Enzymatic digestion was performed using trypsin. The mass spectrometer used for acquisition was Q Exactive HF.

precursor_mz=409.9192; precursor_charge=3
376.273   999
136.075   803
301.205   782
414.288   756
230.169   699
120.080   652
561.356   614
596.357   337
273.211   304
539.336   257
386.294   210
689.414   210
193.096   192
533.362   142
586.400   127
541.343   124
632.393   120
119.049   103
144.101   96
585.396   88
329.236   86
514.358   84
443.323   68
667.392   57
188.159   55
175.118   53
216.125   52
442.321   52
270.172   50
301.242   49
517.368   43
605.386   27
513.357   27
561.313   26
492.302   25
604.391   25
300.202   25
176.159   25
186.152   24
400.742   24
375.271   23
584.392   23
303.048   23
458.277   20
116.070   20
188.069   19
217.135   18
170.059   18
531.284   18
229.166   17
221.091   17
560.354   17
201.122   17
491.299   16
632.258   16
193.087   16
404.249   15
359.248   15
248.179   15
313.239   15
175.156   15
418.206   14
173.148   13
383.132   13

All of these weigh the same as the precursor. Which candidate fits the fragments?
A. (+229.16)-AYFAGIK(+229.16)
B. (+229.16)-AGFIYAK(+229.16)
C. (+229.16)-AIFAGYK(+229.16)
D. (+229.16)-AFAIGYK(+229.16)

The peptide is (+229.16)-AIFAGYK(+229.16) (C). b and y ions with a match: 2 for A, 2 for B, 10 for C and 7 for D.

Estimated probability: 99%
Ion assignments: y1+ = 376.273; imm(Y) = 136.075; b1+ = 301.205; b2+ = 414.288; intact tag = 230.169; imm(F) = 120.080; b3+ = 561.356; y3+ = 596.357; a1+ = 273.211; y2+ = 539.336; a2+ = 386.294; b5+ = 689.414; int(GY-CO) = 193.096; a3+ = 533.362; b4+ = 632.393; y4+ = 667.392; y2++ = 270.172; int(GY) = 221.091; y1-NH3+ = 359.248